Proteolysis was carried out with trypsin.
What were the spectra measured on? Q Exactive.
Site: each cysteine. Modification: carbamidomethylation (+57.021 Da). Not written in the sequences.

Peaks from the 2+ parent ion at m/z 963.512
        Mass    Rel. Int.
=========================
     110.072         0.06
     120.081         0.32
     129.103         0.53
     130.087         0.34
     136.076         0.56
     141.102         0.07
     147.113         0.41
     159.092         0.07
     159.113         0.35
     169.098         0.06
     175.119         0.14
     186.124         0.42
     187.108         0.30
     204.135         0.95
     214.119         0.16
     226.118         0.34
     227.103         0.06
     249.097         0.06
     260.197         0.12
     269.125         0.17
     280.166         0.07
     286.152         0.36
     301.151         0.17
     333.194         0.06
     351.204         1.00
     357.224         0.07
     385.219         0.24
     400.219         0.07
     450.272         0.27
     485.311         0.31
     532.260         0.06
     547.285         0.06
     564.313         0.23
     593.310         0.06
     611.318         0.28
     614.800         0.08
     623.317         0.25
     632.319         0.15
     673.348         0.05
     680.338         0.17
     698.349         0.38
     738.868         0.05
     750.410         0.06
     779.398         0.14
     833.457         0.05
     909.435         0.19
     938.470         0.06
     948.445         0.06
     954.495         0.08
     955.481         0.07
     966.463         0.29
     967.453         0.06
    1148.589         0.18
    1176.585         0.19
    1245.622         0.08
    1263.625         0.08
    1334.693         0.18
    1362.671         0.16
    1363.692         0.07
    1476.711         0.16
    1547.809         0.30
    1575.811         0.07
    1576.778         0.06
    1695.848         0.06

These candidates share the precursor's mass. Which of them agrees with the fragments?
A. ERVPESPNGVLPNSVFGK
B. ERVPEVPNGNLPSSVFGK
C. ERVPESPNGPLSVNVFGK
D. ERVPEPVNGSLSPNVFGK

C, which is ERVPESPNGPLSVNVFGK. Matches among the b and y ions: 12 for A, 9 for B, 18 for C and 10 for D.

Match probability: 99%
Annotation:
| m/z | ion |
|---|---|
| 351.204 | y3+ |
| 204.135 | y2+ |
| 129.103 | y1-H2O+ |
| 186.124 | y2-H2O+ |
| 147.113 | y1+ |
| 698.349 | b6+ |
| 286.152 | b2+ |
| 130.087 | y1-NH3+ |
| 120.081 | immonium F |
| 187.108 | y2-NH3+ |
| 1547.809 | a15+ |
| 966.463 | b9+ |
| 611.318 | b5+ |
| 450.272 | y4+ |
| 623.317 | b12-H2O++ |
| 385.219 | b3+ |
| 564.313 | y5+ |
| 909.435 | b8+ |
| 1176.585 | b11+ |
| 269.125 | b2-NH3+ |
| 301.151 | internal SVN |
| 680.338 | b6-H2O+ |
| 214.119 | internal VN |
| 632.319 | b12++ |
| 779.398 | b15-H2O++ |
| 1245.622 | b12-H2O+ |
| 954.495 | parent-H2O++ |
| 1263.625 | b12+ |
| 357.224 | a3+ |
| 1575.811 | b15+ |
| 400.219 | internal SVNV |
| 227.103 | internal PE |
| 333.194 | y3-H2O+ |
| 750.410 | y7+ |
| 938.470 | a9+ |
| 593.310 | b5-H2O+ |
| 948.445 | b9-H2O+ |
| 547.285 | y5-NH3+ |
| 532.260 | b10++ |
| 738.868 | b14++ |
| 673.348 | b13-NH3++ |